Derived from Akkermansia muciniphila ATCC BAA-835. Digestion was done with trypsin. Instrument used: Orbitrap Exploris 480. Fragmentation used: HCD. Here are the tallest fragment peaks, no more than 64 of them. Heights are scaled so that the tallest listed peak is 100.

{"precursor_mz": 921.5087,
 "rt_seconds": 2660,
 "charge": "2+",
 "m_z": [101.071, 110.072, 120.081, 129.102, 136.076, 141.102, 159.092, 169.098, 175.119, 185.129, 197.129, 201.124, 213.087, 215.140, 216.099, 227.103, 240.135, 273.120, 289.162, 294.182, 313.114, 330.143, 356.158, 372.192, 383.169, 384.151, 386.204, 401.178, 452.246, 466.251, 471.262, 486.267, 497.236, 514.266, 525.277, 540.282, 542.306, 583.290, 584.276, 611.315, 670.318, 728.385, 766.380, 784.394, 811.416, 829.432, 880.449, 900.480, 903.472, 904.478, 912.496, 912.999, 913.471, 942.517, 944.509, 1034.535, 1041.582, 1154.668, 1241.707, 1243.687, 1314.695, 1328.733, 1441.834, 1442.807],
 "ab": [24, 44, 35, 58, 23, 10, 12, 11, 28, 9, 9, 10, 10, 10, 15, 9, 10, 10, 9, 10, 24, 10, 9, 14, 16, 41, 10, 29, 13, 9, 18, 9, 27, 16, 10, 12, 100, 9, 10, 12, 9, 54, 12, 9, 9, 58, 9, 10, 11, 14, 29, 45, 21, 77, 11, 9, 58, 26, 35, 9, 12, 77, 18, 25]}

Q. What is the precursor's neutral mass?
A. Neutral mass = 2 × (m/z − 1.00728) = 1841.003 Da.

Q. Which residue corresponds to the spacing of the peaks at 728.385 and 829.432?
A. A difference of 101.047 is observed; it matches threonine (T), residue mass 101.048.

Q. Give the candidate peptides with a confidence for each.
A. QSNALSSLVLTWPGVNR (prob. 90%)

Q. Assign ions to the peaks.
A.
| m/z | ion |
|---|---|
| 175.12 | y1 |
| 289.16 | y2 |
| 542.31 | y5 |
| 728.39 | y6 |
| 829.43 | y7 |
| 942.52 | y8 |
| 1041.58 | y9 |
| 1154.67 | y10 |
| 1241.71 | y11 |
| 1328.73 | y12 |
| 216.10 | b2 |
| 330.14 | b3 |
| 401.18 | b4 |
| 514.27 | b5 |
| 900.48 | b9 |
| 525.28 | y5-NH3 |
| 811.42 | y7-H2O |
| 313.11 | b3-NH3 |
| 383.17 | b4-H2O |
| 384.15 | b4-NH3 |
| 497.24 | b5-NH3 |
| 583.29 | b6-H2O |
| 670.32 | b7-H2O |
| 784.39 | b8-NH3 |
| 101.07 | a1 |
| 486.27 | a5 |
| 912.50 | parent-H2O^2+ |
| 185.13 | AL internal |
| 197.13 | LT-H2O internal |
| 201.12 | LS internal |
| 215.14 | LT internal |
| 273.12 | SNA internal |
| 386.20 | SNAL internal |
| 159.09 | Imm-W |
| 913.00 | parent-H2O^2+ isotope |